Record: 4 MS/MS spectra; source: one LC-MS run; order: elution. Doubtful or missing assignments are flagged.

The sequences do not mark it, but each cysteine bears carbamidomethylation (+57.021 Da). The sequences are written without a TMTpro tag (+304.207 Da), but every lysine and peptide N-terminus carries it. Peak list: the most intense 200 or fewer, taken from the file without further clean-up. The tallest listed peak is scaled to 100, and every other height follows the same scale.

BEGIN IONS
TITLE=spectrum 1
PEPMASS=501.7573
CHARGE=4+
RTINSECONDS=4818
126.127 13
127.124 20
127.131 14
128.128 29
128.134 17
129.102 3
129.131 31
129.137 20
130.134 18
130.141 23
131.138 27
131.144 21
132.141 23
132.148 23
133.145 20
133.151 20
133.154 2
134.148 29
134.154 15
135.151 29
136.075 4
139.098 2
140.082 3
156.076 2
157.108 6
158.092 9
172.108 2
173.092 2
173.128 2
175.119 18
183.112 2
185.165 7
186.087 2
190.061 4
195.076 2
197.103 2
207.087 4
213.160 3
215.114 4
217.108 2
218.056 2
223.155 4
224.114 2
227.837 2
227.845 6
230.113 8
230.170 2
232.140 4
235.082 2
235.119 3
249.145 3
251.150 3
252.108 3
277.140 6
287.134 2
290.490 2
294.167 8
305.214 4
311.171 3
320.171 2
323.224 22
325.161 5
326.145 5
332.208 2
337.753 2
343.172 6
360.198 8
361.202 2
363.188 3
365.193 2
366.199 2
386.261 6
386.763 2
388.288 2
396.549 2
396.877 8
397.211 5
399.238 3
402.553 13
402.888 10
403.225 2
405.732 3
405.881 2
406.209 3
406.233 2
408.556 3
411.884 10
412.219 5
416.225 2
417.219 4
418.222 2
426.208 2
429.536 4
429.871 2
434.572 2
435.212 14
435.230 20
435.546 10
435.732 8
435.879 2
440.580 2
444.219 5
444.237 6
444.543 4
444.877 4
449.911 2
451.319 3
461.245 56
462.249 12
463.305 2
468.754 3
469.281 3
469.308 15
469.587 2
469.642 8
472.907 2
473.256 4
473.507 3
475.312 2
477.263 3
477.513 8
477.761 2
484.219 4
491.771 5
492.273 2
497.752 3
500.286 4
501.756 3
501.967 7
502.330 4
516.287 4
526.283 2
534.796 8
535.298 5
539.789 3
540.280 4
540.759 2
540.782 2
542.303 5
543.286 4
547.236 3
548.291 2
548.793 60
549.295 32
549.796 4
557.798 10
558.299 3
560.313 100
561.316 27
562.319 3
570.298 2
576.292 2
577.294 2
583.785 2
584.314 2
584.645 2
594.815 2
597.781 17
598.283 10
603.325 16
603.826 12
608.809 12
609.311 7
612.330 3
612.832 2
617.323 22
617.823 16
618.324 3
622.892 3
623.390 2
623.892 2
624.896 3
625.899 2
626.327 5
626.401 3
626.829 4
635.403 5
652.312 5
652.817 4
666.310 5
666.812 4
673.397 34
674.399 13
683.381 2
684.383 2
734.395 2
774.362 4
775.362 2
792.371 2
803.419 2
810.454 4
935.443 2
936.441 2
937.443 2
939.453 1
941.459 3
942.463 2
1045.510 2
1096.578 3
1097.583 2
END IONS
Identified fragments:
m/z 175.119: y1 +R
m/z 232.140: y2 +G
m/z 360.198: y3 +Q
m/z 461.245: y4 +T
m/z 560.313: y5 +V
m/z 673.397: y6 +L
m/z 810.454: y7 +H
m/z 405.732: y7(2+)
m/z 484.219: b5(2+)
m/z 540.759: b6(2+) +I
m/z 597.781: b7(2+) +N
m/z 666.310: b8(2+) +H
m/z 444.543: b8(3+)
m/z 157.108: y1-H2O
m/z 158.092: y1-NH3
m/z 215.114: y2-NH3
m/z 343.172: y3-NH3
m/z 444.219: y4-NH3
m/z 542.303: y5-H2O
m/z 543.286: y5-NH3
m/z 435.230: b5-H3PO4(2+)
m/z 491.771: b6-H3PO4(2+)
m/z 1096.578: b7-H3PO4
m/z 548.793: b7-H3PO4(2+)
m/z 617.323: b8-H3PO4(2+)
m/z 477.263: parent-H3PO4(4+)
m/z 501.756: parent(4+)
m/z 185.165: internal-LV-CO
m/z 186.087: internal-QG
m/z 213.160: internal-LV
m/z 223.155: internal-HL-CO
m/z 224.114: internal-NH-CO
m/z 230.113: internal-TQ
m/z 251.150: internal-HL
m/z 252.108: internal-NH
m/z 287.134: internal-TQG
m/z 365.193: internal-INH
m/z 305.214: tag ion
m/z 126.127: reporter
m/z 127.124: reporter
m/z 127.131: reporter
m/z 128.128: reporter
m/z 128.134: reporter
m/z 129.131: reporter
m/z 129.137: reporter
m/z 130.134: reporter
m/z 130.141: reporter
m/z 131.138: reporter
m/z 131.144: reporter
m/z 132.141: reporter
m/z 132.148: reporter
m/z 133.145: reporter
m/z 133.151: reporter
m/z 133.154: reporter
m/z 134.148: reporter
m/z 134.154: reporter
m/z 135.151: reporter
m/z 361.202: y3 isotope
m/z 406.233: y7(2+) isotope
m/z 435.732: b5-H3PO4(2+) isotope
m/z 444.877: b8(3+) isotope
m/z 462.249: y4 isotope
m/z 492.273: b6-H3PO4(2+) isotope
m/z 549.295: b7-H3PO4(2+) isotope
m/z 549.796: b7-H3PO4(2+) 2nd isotope
m/z 561.316: y5 isotope
m/z 562.319: y5 2nd isotope
m/z 598.283: b7(2+) isotope
m/z 617.823: b8-H3PO4(2+) isotope
m/z 618.324: b8-H3PO4(2+) 2nd isotope
m/z 666.812: b8(2+) isotope
m/z 674.399: y6 isotope
m/z 1097.583: b7-H3PO4 isotope
Likeliest peptide: RHSS(ph)DINHLVTQGR - 55% / RHS(ph)SDINHLVTQGR - 45%
Protein: Formin-binding protein 1-like (FNBP1L, Q5T0N5)

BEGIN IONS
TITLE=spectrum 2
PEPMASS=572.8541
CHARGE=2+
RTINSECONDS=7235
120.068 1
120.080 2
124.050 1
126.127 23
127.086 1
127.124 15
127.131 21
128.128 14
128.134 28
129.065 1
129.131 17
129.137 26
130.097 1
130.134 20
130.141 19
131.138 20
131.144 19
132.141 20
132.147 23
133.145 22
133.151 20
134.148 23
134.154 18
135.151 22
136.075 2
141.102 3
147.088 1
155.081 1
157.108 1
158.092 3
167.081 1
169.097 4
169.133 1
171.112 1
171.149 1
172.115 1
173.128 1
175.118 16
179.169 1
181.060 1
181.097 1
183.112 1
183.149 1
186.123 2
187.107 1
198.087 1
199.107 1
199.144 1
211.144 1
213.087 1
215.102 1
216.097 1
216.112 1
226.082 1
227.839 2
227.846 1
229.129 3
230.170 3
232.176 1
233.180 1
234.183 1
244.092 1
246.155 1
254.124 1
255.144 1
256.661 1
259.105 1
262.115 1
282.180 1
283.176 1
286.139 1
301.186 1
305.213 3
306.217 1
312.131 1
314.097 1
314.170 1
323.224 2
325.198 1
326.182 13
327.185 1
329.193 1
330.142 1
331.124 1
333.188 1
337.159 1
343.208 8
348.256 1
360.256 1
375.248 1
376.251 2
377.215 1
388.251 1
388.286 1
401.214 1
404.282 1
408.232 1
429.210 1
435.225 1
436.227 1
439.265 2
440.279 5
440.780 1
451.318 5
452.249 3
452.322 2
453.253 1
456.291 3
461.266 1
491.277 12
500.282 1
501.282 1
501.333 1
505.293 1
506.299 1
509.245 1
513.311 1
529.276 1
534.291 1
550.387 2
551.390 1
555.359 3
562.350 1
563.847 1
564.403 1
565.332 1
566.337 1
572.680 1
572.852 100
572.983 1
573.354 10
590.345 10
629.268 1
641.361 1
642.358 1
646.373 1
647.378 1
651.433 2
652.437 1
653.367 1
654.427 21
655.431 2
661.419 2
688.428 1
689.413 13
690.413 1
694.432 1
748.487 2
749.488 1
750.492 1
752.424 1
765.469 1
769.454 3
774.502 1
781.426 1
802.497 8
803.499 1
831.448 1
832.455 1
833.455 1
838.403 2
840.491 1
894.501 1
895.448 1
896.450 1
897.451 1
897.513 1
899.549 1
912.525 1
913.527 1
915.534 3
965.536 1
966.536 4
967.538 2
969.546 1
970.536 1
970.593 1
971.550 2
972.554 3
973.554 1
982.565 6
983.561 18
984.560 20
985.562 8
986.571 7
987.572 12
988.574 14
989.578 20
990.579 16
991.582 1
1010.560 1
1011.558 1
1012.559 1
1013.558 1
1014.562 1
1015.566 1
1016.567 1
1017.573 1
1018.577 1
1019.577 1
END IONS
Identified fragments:
m/z 175.118: y1 +R
m/z 246.155: y2 +A
m/z 343.208: y3 +P
m/z 456.291: y4 +L
m/z 555.359: y5 +V
m/z 654.427: y6 +V
m/z 769.454: y7 +D
m/z 376.251: b1 +A
m/z 491.277: b2 +D
m/z 590.345: b3 +V
m/z 689.413: b4 +V
m/z 802.497: b5 +L
m/z 899.549: b6 +P
m/z 970.593: b7 +A
m/z 157.108: y1-H2O
m/z 158.092: y1-NH3
m/z 229.129: y2-NH3
m/z 325.198: y3-H2O
m/z 326.182: y3-NH3
m/z 439.265: y4-NH3
m/z 752.424: y7-NH3
m/z 348.256: a1
m/z 562.350: a3
m/z 661.419: a4
m/z 774.502: a5
m/z 563.847: parent-H2O(2+)
m/z 572.852: parent(2+)
m/z 282.180: internal-LPA
m/z 314.170: internal-DVV
m/z 305.213: tag ion
m/z 126.127: reporter
m/z 127.124: reporter
m/z 127.131: reporter
m/z 128.128: reporter
m/z 128.134: reporter
m/z 129.131: reporter
m/z 129.137: reporter
m/z 130.134: reporter
m/z 130.141: reporter
m/z 131.138: reporter
m/z 131.144: reporter
m/z 132.141: reporter
m/z 132.147: reporter
m/z 133.145: reporter
m/z 133.151: reporter
m/z 134.148: reporter
m/z 134.154: reporter
m/z 135.151: reporter
m/z 306.217: tag ion isotope
m/z 327.185: y3-NH3 isotope
m/z 573.354: parent(2+) isotope
m/z 655.431: y6 isotope
m/z 690.413: b4 isotope
m/z 803.499: b5 isotope
Likeliest peptide: ADVVLPAR - 99%
Calculated monoisotopic mass: 1143.6936 Da | Protein: Protein O-glucosyltransferase 2 (POGLUT2, Q6UW63) | Order not fixed by the main ion series: none

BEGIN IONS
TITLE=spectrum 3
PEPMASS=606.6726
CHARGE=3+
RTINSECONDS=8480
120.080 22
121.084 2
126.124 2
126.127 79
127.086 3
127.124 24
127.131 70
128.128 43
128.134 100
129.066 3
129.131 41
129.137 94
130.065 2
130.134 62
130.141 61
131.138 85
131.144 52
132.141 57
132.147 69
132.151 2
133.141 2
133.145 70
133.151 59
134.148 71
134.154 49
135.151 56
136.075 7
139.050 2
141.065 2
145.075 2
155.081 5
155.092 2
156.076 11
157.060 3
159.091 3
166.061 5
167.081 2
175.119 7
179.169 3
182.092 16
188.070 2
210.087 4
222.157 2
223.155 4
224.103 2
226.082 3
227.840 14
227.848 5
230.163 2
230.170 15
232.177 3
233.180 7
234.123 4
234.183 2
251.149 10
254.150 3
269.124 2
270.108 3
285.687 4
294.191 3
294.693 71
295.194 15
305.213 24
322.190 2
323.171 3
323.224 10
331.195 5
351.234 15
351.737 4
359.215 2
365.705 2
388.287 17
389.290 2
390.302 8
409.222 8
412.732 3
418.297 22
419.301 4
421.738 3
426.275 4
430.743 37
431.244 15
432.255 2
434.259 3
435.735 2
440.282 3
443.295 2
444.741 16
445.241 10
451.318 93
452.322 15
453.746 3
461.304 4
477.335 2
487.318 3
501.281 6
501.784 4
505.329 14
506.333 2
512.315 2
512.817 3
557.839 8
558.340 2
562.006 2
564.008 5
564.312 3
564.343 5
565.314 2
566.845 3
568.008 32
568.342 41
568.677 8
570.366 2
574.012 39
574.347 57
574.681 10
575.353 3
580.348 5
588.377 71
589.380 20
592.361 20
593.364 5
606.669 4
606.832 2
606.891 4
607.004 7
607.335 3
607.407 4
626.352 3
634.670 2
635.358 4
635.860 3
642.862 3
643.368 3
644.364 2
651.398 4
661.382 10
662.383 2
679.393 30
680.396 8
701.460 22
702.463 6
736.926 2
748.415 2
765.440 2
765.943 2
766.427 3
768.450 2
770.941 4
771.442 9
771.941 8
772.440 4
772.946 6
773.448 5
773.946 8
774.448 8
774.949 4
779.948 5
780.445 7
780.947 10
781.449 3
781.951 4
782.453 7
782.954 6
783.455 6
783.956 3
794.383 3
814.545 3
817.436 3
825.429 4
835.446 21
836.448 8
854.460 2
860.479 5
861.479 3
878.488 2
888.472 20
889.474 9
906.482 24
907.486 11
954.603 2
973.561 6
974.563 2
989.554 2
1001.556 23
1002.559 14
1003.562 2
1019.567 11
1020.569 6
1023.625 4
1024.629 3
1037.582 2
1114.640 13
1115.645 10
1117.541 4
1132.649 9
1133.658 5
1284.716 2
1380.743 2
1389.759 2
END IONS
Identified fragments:
m/z 451.318: y1 +K
m/z 588.377: y2 +H
m/z 294.693: y2(2+)
m/z 701.460: y3 +L
m/z 351.234: y3(2+)
m/z 814.545: y4 +L
m/z 443.295: y5(2+) +A
m/z 418.297: b1 +L
m/z 505.329: b2 +S
m/z 592.361: b3 +S
m/z 679.393: b4 +S
m/z 766.427: b5 +S
m/z 1117.541: b8 +S(ph)AL
m/z 570.366: y2-H2O
m/z 954.603: y6-H3PO4
m/z 487.318: b2-H2O
m/z 574.347: b3-H2O
m/z 661.382: b4-H2O
m/z 748.415: b5-H2O
m/z 835.446: b6-H3PO4
m/z 906.482: b7-H3PO4
m/z 1019.567: b8-H3PO4
m/z 1132.649: b9-H3PO4
m/z 635.358: b10-H3PO4(2+)
m/z 390.302: a1
m/z 477.335: a2
m/z 651.398: a4
m/z 574.012: parent-H3PO4(3+)
m/z 606.669: parent(3+)
m/z 223.155: internal-LH-CO
m/z 251.149: internal-LH
m/z 305.213: tag ion
m/z 126.124: reporter
m/z 126.127: reporter
m/z 127.124: reporter
m/z 127.131: reporter
m/z 128.128: reporter
m/z 128.134: reporter
m/z 129.131: reporter
m/z 129.137: reporter
m/z 130.134: reporter
m/z 130.141: reporter
m/z 131.138: reporter
m/z 131.144: reporter
m/z 132.141: reporter
m/z 132.147: reporter
m/z 132.151: reporter
m/z 133.141: reporter
m/z 133.145: reporter
m/z 133.151: reporter
m/z 134.148: reporter
m/z 134.154: reporter
m/z 135.151: reporter
m/z 295.194: y2(2+) isotope
m/z 351.737: y3(2+) isotope
m/z 419.301: b1 isotope
m/z 452.322: y1 isotope
m/z 506.333: b2 isotope
m/z 575.353: b3-H2O isotope
m/z 589.380: y2 isotope
m/z 593.364: b3 isotope
m/z 607.004: parent(3+) isotope
m/z 607.335: parent(3+) 2nd isotope
m/z 635.860: b10-H3PO4(2+) isotope
m/z 662.383: b4-H2O isotope
m/z 680.396: b4 isotope
m/z 702.463: y3 isotope
m/z 836.448: b6-H3PO4 isotope
m/z 907.486: b7-H3PO4 isotope
m/z 1020.569: b8-H3PO4 isotope
m/z 1133.658: b9-H3PO4 isotope
Likeliest peptide: LSSSSS(ph)ALLHK - 90% / LSSSS(ph)SALLHK - 5%
Calculated monoisotopic mass: 1816.9945 Da | Protein: 1-phosphatidylinositol 4,5-bisphosphate phosphodiesterase eta-1 (PLCH1, Q4KWH8) | Order not fixed by the main ion series: none

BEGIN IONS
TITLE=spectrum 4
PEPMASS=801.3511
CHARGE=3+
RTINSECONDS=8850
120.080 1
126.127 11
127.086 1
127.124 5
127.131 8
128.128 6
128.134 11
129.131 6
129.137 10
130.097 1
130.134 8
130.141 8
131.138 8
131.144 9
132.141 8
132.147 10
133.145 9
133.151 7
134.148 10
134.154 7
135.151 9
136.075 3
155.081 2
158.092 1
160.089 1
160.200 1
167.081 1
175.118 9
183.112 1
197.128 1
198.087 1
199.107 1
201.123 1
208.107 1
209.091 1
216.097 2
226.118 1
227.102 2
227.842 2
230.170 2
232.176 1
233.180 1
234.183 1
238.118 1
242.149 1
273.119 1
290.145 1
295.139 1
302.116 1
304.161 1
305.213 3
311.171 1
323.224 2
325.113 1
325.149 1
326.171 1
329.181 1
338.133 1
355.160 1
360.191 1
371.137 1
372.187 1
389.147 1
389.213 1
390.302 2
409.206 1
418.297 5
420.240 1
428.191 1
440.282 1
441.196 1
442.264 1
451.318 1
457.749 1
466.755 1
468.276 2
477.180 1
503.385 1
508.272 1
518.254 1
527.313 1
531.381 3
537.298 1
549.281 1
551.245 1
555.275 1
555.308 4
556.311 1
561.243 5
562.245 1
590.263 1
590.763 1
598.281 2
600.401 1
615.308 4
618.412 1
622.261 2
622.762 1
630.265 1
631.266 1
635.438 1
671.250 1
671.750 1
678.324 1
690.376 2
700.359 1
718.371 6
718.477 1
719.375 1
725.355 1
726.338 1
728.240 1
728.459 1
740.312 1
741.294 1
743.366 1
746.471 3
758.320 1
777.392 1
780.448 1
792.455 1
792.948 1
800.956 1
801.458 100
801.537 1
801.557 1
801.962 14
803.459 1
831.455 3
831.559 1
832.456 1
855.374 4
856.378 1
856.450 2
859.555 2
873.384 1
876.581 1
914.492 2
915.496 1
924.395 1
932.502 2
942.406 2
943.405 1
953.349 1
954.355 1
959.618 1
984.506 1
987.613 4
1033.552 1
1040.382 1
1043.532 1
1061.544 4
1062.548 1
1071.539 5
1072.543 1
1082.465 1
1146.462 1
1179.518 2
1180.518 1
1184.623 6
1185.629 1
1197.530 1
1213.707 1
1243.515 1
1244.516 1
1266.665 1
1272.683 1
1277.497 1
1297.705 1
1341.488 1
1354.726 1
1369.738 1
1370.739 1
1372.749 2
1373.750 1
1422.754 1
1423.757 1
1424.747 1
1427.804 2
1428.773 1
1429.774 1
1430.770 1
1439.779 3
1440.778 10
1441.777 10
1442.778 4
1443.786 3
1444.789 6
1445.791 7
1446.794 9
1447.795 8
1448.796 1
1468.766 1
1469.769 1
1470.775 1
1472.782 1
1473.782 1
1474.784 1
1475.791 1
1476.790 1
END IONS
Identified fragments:
m/z 175.118: y1 +R
m/z 304.161: y2 +E
m/z 561.243: y4 +PC
m/z 728.240: y5 +S(ph)
m/z 953.349: y7 +PQ
m/z 477.180: y7(2+)
m/z 1040.382: y8 +S
m/z 1341.488: y11 +PGM(ox)
m/z 671.250: y11(2+)
m/z 468.276: b1 +Y
m/z 555.308: b2 +S
m/z 718.371: b3 +Y
m/z 831.455: b4 +L
m/z 932.502: b5 +T
m/z 1061.544: b6 +E
m/z 158.092: y1-NH3
m/z 630.265: y5-H3PO4
m/z 758.320: y6-H3PO4
m/z 855.374: y7-H3PO4
m/z 428.191: y7-H3PO4(2+)
m/z 942.406: y8-H3PO4
m/z 1146.462: y10-H3PO4
m/z 1243.515: y11-H3PO4
m/z 1277.497: y11-CH4SO
m/z 622.261: y11-H3PO4(2+)
m/z 537.298: b2-H2O
m/z 700.359: b3-H2O
m/z 914.492: b5-H2O
m/z 1043.532: b6-H2O
m/z 440.282: a1
m/z 527.313: a2
m/z 690.376: a3
m/z 803.459: a4
m/z 1033.552: a6
m/z 302.116: internal-PGM(ox)
m/z 389.147: internal-PGM(ox)S
m/z 136.075: Imm-Y
m/z 305.213: tag ion
m/z 126.127: reporter
m/z 127.124: reporter
m/z 127.131: reporter
m/z 128.128: reporter
m/z 128.134: reporter
m/z 129.131: reporter
m/z 129.137: reporter
m/z 130.134: reporter
m/z 130.141: reporter
m/z 131.138: reporter
m/z 131.144: reporter
m/z 132.141: reporter
m/z 132.147: reporter
m/z 133.145: reporter
m/z 133.151: reporter
m/z 134.148: reporter
m/z 134.154: reporter
m/z 135.151: reporter
m/z 556.311: b2 isotope
m/z 562.245: y4 isotope
m/z 622.762: y11-H3PO4(2+) isotope
m/z 631.266: y5-H3PO4 isotope
m/z 671.750: y11(2+) isotope
m/z 719.375: b3 isotope
m/z 832.456: b4 isotope
m/z 856.378: y7-H3PO4 isotope
m/z 915.496: b5-H2O isotope
m/z 943.405: y8-H3PO4 isotope
m/z 954.355: y7 isotope
m/z 1062.548: b6 isotope
m/z 1244.516: y11-H3PO4 isotope
Likeliest peptide: YSYLTEPGM(ox)SPQS(ph)PCER - 99%
Calculated monoisotopic mass: 2401.0292 Da | Order not fixed by the main ion series: P7-M9, P11-Q12, P14-C15
Probable co-eluting peptide: LISQIQPEVDR, 2+, precursor 801.46. Ions: y2 290.145, y3 389.213, y4 518.254, b2 531.381, y5 615.308, b3 618.412, y6 743.366, b4 746.471, y7 856.450, b5 859.555, y8 984.506, b6 987.613, y9 1071.539, y10 1184.623, b8 1213.707, b10 1427.804

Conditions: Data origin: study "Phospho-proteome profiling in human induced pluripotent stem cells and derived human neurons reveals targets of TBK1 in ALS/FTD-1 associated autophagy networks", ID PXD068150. Sample organism: Homo sapiens. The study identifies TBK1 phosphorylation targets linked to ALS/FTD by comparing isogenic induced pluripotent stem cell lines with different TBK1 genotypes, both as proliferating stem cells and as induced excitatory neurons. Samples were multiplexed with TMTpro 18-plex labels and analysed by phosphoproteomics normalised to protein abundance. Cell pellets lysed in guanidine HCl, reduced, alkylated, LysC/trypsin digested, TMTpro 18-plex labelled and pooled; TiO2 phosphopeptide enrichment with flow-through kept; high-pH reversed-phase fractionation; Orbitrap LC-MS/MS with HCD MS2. The digestion used trypsin. Fragmentation technique: HCD.